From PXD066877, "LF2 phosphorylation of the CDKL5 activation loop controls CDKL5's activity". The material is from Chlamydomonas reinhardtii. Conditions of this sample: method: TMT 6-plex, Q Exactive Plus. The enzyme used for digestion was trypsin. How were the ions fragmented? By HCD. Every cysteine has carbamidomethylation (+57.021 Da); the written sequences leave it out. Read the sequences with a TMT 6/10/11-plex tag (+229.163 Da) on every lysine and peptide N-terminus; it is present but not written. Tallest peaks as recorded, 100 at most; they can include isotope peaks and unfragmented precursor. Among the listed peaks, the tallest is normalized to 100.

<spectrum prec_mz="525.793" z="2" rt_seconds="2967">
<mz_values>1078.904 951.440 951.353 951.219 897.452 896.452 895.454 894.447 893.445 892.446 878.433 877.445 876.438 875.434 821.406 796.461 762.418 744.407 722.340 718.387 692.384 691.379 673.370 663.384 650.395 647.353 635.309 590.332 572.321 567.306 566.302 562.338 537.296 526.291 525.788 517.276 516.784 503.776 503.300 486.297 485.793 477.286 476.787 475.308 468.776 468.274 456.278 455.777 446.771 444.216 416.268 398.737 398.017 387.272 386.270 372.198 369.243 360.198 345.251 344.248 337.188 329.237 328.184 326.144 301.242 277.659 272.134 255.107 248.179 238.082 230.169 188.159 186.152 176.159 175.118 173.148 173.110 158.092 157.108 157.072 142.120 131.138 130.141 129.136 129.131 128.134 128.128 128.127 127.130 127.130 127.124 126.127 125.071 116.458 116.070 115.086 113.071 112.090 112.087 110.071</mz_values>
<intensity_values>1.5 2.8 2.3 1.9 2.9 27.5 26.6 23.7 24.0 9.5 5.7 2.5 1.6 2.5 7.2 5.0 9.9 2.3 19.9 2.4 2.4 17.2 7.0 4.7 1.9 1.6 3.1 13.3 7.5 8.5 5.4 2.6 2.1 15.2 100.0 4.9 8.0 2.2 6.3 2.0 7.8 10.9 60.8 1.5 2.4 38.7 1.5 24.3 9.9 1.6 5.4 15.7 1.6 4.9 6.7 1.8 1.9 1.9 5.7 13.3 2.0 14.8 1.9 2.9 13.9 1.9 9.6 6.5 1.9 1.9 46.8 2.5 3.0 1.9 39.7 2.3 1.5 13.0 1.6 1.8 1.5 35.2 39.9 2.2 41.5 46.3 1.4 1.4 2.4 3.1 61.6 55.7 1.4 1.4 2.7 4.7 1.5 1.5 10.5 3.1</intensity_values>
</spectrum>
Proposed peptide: VSSSTANR
Estimated confidence: confident
Next best: n/a
PTMs: only the fixed ones; Chemical formula: C39[13C]4H76N13[15N]O16; Calculated mass: 1049.5668 Da; Share of listed intensity explained: 61%; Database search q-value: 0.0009; Observed mass: 1049.571 Da
Explained peaks:
| m/z | ion |
|---|---|
| 112.087 | immonium R-NH3 |
| 126.127 | tag reporter |
| 127.124 | tag reporter |
| 127.130 | tag reporter |
| 127.130 | tag reporter |
| 128.127 | tag reporter |
| 128.128 | tag reporter |
| 128.134 | tag reporter |
| 129.131 | tag reporter |
| 129.136 | tag reporter |
| 130.141 | tag reporter |
| 131.138 | tag reporter |
| 157.108 | y1-H2O |
| 158.092 | y1-NH3 |
| 175.118 | y1 |
| 230.169 | tag ion |
| 272.134 | y2-NH3 |
| 301.242 | a1 |
| 329.237 | b1 |
| 360.198 | y3 |
| 416.268 | b2 |
| 444.216 | y4-NH3 |
| 475.308 | a3 |
| 503.300 | b3 |
| 516.784 | prec-H2O++ |
| 517.276 | prec-NH3++ |
| 525.788 | prec++ |
| 526.291 | prec++ isotope |
| 562.338 | a4 |
| 572.321 | b4-H2O |
| 590.332 | b4 |
| 635.309 | y6 |
| 663.384 | a5 |
| 673.370 | b5-H2O |
| 691.379 | b5 |
| 692.384 | b5 isotope |
| 722.340 | y7 |
| 744.407 | b6-H2O |
| 762.418 | b6 |